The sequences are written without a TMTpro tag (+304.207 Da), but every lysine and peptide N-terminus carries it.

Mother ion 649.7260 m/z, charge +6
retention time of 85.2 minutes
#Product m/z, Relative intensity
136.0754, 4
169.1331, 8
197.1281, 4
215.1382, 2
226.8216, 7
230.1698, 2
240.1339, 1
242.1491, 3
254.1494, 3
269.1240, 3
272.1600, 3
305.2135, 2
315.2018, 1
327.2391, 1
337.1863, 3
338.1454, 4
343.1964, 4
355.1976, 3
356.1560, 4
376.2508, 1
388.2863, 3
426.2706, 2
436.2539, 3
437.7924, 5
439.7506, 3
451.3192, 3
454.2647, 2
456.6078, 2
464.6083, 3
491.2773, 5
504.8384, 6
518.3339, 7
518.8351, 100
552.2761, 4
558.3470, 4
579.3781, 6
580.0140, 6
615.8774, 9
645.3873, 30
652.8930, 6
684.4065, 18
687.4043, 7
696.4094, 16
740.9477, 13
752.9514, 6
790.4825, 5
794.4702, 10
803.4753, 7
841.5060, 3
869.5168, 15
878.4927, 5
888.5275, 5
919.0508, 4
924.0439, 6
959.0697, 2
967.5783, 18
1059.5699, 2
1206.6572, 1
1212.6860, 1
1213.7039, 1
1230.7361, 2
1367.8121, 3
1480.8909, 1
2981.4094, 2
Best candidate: ADIKPGNSLTLGAIPVGTVIHNIELRPGK
How sure: confident
Chemical formula: C157[13C]21H301N41[15N]6O48; Precursor mass error: +1.0 ppm; Matched intensity: 81%; Backbone bonds with an ion: 18 of 28; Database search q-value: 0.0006; Protein: Large ribosomal subunit protein uL2 (rplB, Q6MJ17); Taxon: Bdellovibrio bacteriovorus; Precursor neutral mass: 3892.312 Da; Order not shown by the fragments: I3-K4, P5-N7, L11-G12, G17-T18, N22-E24, L25-G28
Matched peaks: 451.3192 y1; 437.7924 y5++; 1230.7361 y8; 615.8774 y8++; 1367.8121 y9; 684.4065 y9++; 456.6078 y9+++; 1480.8909 y10; 740.9477 y10++; 790.4825 y11++; 869.5168 y13++; 580.0140 y13+++; 919.0508 y14++; 967.5783 y15++; 645.3873 y15+++; 376.2508 b1; 491.2773 b2; 518.8351 b4++; 652.8930 b7++; 696.4094 b8++; 752.9514 b9++; 803.4753 b10++; 888.5275 b12++; 924.0439 b13++; 959.0697 y15-NH3++; 687.4043 b8-H2O++; 794.4702 b10-H2O++; 169.1331 int PV-CO; 197.1281 int PV; 215.1382 int LT; 242.1491 int LGA; 254.1494 int PVG; 269.1240 int PGN; 272.1600 int TLG; 343.1964 int TLGA; 355.1976 int PVGT; 356.1560 int PGNS; 454.2647 int PVGTV; 305.2135 whole tag

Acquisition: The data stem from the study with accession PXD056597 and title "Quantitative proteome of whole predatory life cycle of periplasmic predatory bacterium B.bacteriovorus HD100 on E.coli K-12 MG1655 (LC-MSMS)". Taxon: Bdellovibrio bacteriovorus HD100. Experimental condition: strain: HD100 and K-12 MG1655; material: cell pellet; genotype: wild type; medium: Ca/HEPES buffer. The digestion used trypsin. Instrument = Orbitrap Fusion Lumos.